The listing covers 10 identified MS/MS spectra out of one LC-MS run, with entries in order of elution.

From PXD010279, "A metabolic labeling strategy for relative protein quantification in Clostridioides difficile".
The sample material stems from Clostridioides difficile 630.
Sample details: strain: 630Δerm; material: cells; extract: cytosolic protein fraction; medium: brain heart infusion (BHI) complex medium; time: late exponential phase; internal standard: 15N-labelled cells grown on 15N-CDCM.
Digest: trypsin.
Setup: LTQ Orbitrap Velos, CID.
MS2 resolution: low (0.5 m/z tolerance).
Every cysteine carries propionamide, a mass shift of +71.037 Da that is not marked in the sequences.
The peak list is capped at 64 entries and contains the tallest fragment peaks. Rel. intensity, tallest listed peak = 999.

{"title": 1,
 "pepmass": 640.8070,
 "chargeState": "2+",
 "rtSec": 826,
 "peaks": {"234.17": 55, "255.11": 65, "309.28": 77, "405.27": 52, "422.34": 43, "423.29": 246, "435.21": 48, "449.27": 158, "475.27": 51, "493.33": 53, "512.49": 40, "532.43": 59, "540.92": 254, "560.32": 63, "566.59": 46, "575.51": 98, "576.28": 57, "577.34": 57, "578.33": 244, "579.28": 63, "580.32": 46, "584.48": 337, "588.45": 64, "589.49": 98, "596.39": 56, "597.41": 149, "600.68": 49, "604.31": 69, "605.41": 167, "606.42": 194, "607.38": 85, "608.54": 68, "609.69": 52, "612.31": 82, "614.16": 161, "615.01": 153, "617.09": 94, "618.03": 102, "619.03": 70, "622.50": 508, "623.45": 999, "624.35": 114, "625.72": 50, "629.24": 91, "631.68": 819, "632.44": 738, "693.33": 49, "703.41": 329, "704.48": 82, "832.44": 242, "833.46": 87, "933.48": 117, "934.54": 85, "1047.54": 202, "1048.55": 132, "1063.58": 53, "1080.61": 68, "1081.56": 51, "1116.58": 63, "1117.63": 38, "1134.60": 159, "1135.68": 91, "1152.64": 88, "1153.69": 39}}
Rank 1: LSGSSRDETNSK, firm, 99%
Molecular formula: C49H85N17O23
Calculated mass: 1279.6004 Da
Precursor mass error: -0.8 ppm
Identified fragments: parent-H2O++ (631.68) | y11++ (584.48) | b7+ (703.41) | y10++ (540.92) | y5+ (578.33) | b8+ (832.44) | b10+ (1047.54) | b11+ (1134.60) | y4+ (449.27) | b10+ isotope (1048.55) | b9+ (933.48) | y11-H2O++ (575.51) | b11+ isotope (1135.68) | b8+ isotope (833.46) | b9+ isotope (934.54) | b7+ isotope (704.48) | y10+ (1080.61) | b6+ (588.45) | y5+ isotope (579.28) | b11-H2O+ (1116.58) | y2+ (234.17) | y10-NH3+ (1063.58) | y10+ isotope (1081.56) | y6+ (693.33) | y9++ (512.49)

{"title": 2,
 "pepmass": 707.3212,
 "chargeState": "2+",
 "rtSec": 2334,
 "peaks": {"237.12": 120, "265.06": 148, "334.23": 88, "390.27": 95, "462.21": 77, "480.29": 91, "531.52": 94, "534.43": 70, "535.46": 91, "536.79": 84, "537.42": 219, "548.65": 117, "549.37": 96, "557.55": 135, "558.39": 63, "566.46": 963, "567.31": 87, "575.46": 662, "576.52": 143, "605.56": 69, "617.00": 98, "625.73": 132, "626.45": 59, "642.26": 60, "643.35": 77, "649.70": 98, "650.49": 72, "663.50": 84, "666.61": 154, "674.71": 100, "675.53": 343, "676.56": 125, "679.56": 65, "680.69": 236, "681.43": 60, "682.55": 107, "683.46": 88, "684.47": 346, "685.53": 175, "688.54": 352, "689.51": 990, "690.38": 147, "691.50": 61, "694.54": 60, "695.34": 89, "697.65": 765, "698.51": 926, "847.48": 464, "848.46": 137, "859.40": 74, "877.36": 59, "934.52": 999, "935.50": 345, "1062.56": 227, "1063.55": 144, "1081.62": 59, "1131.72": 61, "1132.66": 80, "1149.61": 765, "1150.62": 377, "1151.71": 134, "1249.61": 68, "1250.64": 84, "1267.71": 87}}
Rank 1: YTSQSYM(+15.99)FGSVK, firm, 99%
Molecular formula: C63H92N14O21S
Calculated mass: 1412.6282 Da
Precursor mass error: -0.3 ppm
Identified fragments: y8+ (934.52) | y10-H2O++ (566.46) | parent-H2O++ (698.51) | y10+ (1149.61) | y10++ (575.46) | y7+ (847.48) | y10+ isotope (1150.62) | y6+ (684.47) | y8+ isotope (935.50) | y9+ (1062.56) | y5+ (537.42) | y6+ isotope (685.53) | b2+ (265.06) | y9+ isotope (1063.55) | y7+ isotope (848.46) | a2+ (237.12) | y11-H2O++ (617.00) | b5-H2O+ (549.37) | y4+ (390.27) | b4+ (480.29) | b3-H2O+ (334.23) | b5+ (567.31) | b11+ (1267.71) | y11+ (1250.64) | y10-NH3+ (1132.66) | b4-H2O+ (462.21) | b7-H2O+ (859.40) | b11-H2O+ (1249.61) | y10-H2O+ (1131.72) | b9+ (1081.62) | b7+ (877.36)

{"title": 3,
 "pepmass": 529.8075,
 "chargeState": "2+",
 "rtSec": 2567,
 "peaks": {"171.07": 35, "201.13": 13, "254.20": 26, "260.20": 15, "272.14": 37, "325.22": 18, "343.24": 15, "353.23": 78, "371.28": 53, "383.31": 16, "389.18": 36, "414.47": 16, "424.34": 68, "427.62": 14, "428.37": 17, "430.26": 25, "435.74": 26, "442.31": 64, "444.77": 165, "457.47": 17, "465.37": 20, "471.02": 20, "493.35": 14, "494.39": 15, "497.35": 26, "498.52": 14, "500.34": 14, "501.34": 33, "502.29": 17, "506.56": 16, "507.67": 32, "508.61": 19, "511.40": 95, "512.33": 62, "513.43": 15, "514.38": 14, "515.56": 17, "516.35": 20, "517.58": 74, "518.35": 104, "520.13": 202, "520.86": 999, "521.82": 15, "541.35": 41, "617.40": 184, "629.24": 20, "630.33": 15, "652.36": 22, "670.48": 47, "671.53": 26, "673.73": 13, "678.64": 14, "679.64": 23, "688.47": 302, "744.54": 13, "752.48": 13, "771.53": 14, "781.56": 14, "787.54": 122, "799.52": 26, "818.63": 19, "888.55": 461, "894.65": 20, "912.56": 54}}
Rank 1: AVTVAVEELK, firm, 99%
Molecular formula: C47H83N11O16
Calculated mass: 1057.6019 Da
Precursor mass error: -1.4 ppm
Identified fragments: parent-H2O++ (520.86) | y8+ (888.55) | y6+ (688.47) | y5+ (617.40) | y8++ (444.77) | y7+ (787.54) | y4+ (518.35) | b4-H2O+ (353.23) | b5-H2O+ (424.34) | b5+ (442.31) | b9+ (912.56) | b6+ (541.35) | b3+ (272.14) | y3+ (389.18) | b2+ (171.07) | y4-NH3+ (501.34) | b8+ (799.52) | b3-H2O+ (254.20) | b7-H2O+ (652.36)

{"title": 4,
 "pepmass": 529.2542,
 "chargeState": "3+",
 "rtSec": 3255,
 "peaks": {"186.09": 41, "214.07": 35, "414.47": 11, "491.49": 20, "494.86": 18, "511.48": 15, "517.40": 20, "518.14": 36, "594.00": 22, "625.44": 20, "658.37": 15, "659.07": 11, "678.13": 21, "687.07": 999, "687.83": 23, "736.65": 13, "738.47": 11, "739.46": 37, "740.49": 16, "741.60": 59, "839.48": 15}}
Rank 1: NVGEESFYLEKDR, good, 90%
Molecular formula: C69H104N18O25
Calculated mass: 1584.7420 Da
Precursor mass error: -0.8 ppm
Identified fragments: y11++ (687.07) | a2+ (186.09) | b2+ (214.07) | y9++ (594.00) | y12+++ (491.49)

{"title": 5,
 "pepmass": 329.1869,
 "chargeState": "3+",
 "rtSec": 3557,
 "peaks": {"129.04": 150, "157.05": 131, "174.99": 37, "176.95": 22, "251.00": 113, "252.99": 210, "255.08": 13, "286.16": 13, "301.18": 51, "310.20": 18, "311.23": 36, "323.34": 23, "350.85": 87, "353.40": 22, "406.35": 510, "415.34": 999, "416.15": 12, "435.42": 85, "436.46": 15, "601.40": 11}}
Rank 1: GVEVGHIFK, good, 90%
Molecular formula: C46H72N12O12
Calculated mass: 984.5393 Da
Precursor mass error: -0.4 ppm
Identified fragments: y7++ (415.34) | y7-H2O++ (406.35) | a2+ or y1-H2O+ (129.04) | b2+ (157.05) | y6++ (350.85) | y5++ (301.18) | parent-H2O+++ (323.34) | b3+ (286.16) | y5+ (601.40)

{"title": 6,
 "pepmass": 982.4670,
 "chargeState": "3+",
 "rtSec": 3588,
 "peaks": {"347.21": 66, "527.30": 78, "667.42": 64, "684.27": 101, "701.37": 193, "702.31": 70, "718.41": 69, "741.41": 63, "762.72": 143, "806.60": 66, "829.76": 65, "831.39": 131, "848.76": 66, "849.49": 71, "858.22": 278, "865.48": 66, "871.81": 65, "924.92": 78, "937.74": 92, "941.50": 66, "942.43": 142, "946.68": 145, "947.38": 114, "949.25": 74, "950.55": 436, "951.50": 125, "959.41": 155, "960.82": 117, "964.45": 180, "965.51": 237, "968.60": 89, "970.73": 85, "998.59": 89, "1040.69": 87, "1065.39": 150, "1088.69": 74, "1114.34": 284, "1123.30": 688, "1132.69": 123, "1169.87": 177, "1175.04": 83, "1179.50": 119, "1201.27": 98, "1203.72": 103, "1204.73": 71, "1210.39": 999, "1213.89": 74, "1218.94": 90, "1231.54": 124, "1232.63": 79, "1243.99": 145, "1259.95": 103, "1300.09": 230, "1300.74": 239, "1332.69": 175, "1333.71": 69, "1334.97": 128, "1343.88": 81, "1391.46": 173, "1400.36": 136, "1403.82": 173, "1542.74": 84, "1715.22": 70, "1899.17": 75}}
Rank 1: NQNAVCPM(+15.99)TNAPTLAEDEQLEELSIK, firm, 99%
Molecular formula: C122H201N33O47S2
Calculated mass: 2944.3794 Da
Precursor mass error: -0.1 ppm
Identified fragments: y21++ (1210.39) | y20++ (1123.30) | y17++ (950.55) | y20-H2O++ or b20++ (1114.34) | y15++ (858.22) | b23++ (1300.09) | b6+ (701.37) | y11+ (1332.69) | y12+ (1403.82) | b25-H2O++ (1391.46) | y8+ (959.41) | b22++ (1243.99) | b25++ (1400.36) | y7+ (831.39) | b11+ (1231.54) | b21++ (1179.50) | y10+ (1203.72) | y22++ (1259.95) | b6-NH3+ (684.27) | y21-H2O++ (1201.27) | b14+ (1542.74) | b24++ or y24-NH3++ (1343.88) | b11+ isotope (1232.63) | b5+ (527.30) | y9+ (1088.69) | y10+ isotope (1204.73) | b6+ isotope (702.31) | y11+ isotope (1333.71) | y6+ (718.41) | y3+ (347.21) | b16++ (871.81)

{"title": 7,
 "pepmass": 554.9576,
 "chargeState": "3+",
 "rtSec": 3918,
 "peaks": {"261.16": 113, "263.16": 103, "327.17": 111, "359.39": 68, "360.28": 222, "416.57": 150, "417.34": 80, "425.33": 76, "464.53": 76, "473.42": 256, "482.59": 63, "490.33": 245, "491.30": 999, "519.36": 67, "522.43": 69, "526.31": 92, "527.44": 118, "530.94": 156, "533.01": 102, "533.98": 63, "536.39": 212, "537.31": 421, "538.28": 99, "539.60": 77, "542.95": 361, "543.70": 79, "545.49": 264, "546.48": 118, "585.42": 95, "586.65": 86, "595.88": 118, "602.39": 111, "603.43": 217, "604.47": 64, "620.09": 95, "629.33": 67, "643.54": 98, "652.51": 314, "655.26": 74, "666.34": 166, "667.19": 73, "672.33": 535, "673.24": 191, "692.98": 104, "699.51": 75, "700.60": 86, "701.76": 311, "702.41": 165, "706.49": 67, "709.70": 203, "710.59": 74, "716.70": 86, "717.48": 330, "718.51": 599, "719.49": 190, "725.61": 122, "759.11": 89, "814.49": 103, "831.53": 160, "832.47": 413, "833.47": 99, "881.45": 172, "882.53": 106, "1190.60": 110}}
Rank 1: LIQTFDIDDELVNK, firm, 99%
Molecular formula: C74H119N17O26
Calculated mass: 1661.8512 Da
Precursor mass error: -0.1 ppm
Identified fragments: b6+ (718.51) | y7+ (832.47) | y6+ (717.48) | b11++ (652.51) | b12++ (701.76) | y4+ (473.42) | y3+ (360.28) | b5+ (603.43) | b6+ isotope (719.49) | b7+ (831.53) | y9++ (530.94) | b7++ or y7++ (416.57) | y2+ (261.16) | y5+ (602.39) | b10+ (1190.60) | b12-H2O++ (692.98) | y7-H2O+ or b7-NH3+ (814.49) | y7+ isotope (833.47) | b11-H2O++ (643.54) | b5-H2O+ or y5-NH3+ (585.42) | b13++ (759.11) | y6-H2O+ (699.51) | y6++ (359.39)

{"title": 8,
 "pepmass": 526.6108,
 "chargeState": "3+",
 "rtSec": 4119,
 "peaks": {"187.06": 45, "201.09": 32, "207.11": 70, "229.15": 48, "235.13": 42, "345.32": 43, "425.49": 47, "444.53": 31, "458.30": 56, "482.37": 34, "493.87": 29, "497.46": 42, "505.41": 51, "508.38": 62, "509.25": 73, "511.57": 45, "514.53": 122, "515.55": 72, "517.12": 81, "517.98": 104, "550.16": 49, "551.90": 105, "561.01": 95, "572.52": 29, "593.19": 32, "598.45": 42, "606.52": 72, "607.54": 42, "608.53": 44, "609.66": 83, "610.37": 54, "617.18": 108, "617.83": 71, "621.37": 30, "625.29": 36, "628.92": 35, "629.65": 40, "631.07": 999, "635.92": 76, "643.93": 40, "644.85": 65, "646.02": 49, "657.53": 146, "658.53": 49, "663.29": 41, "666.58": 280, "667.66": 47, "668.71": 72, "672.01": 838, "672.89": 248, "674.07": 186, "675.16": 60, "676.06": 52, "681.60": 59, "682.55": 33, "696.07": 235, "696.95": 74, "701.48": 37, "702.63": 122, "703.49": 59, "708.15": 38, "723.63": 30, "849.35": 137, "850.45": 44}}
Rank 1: DIIQEAGETYLIGR, good, 90%
Molecular formula: C69H112N18O24
Calculated mass: 1576.8097 Da
Precursor mass error: +0.6 ppm
Identified fragments: y12-H2O++ (666.58) | b13++ (702.63) | b11++ (617.18) | b10-H2O++ (551.90) | b10++ (561.01) | y4+ (458.30) | b2+ (229.15) | y3+ (345.32) | a2+ (201.09) | y5+ (621.37)

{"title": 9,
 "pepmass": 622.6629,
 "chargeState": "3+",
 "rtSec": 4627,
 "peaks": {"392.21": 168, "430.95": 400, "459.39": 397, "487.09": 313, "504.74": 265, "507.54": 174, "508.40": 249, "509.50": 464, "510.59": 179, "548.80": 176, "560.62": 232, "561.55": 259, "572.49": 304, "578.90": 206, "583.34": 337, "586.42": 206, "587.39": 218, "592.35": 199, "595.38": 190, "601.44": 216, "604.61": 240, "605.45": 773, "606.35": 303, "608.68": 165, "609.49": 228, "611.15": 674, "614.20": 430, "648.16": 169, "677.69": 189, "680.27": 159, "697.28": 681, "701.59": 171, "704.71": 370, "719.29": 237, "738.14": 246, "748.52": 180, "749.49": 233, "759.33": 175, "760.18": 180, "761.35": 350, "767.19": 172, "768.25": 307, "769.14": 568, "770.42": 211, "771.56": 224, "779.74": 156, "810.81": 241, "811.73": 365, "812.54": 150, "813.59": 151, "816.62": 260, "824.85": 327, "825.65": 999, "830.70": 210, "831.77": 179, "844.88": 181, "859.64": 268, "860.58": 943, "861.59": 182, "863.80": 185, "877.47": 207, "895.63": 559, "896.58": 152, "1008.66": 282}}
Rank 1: IMFPM(+15.99)ISSLEELLQAK, good, 85%; else something unlisted, speculative, 15%
Molecular formula: C84H140N18O25S2
Calculated mass: 1864.9678 Da
Precursor mass error: -0.5 ppm
Identified fragments: b15++ (860.58) | y4+ (459.39) | b12++ (704.71) | y14++ (811.73) | b13++ (761.35) | b10++ (583.34) | b14++ (824.85) | y5+ (572.49) | y13++ (738.14) | b6+ (749.49) | y6+ (701.59) | b3+ (392.21)

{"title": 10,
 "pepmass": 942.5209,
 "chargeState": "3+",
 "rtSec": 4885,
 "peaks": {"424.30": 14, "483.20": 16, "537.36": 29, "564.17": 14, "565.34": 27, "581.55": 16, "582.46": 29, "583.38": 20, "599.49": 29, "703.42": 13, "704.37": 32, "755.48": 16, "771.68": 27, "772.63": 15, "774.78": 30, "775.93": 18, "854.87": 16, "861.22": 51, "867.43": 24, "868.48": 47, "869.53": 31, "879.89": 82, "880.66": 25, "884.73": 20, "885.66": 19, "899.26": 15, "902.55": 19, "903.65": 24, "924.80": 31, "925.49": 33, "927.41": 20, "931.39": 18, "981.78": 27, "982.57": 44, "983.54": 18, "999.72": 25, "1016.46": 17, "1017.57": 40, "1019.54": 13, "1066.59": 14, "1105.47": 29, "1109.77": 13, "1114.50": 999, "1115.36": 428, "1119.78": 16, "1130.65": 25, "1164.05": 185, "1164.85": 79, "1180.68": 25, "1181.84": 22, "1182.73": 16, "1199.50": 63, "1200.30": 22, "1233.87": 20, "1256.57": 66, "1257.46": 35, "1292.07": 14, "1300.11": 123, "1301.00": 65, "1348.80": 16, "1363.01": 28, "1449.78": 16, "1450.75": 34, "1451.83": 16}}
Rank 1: LNSNAVPMQLPIGKEDSFIGIIDLLK, firm, 99%
Molecular formula: C128H213N31O38S
Calculated mass: 2824.5409 Da
Precursor mass error: +0.0 ppm
Identified fragments: y20++ (1114.50) | y21++ (1164.05) | y24++ (1300.11) | y16++ (879.89) | y22++ (1199.50) | y14++ (774.78) | b6+ (599.49) | y7+ (771.68) | y11+ (1233.87) | y7+ isotope (772.63)